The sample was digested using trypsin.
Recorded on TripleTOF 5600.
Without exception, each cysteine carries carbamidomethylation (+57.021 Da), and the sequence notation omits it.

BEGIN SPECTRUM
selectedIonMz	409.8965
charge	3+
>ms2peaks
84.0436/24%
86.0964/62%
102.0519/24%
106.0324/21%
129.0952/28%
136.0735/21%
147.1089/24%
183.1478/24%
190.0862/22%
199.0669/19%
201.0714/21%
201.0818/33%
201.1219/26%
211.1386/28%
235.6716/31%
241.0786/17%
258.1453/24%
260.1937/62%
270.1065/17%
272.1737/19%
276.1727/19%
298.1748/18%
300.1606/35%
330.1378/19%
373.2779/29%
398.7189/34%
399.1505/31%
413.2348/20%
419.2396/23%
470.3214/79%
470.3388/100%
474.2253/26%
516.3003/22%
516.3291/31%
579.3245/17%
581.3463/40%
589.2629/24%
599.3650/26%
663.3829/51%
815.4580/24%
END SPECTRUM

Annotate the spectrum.
260.1937 y2; 373.2779 y3; 470.3388 y4; 235.6716 y4++; 599.3650 y5; 815.4580 y7; 300.1606 b3; 413.2348 b4; 84.0436 immonium E-H2O; 86.0964 immonium L/I

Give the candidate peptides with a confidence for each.
AEVLSEEPILK
Confidence: 0.99

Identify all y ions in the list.
y2, y3, y4, y5 and y7.

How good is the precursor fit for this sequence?
The theoretical m/z is 409.8992, which gives an error of -6.6 ppm.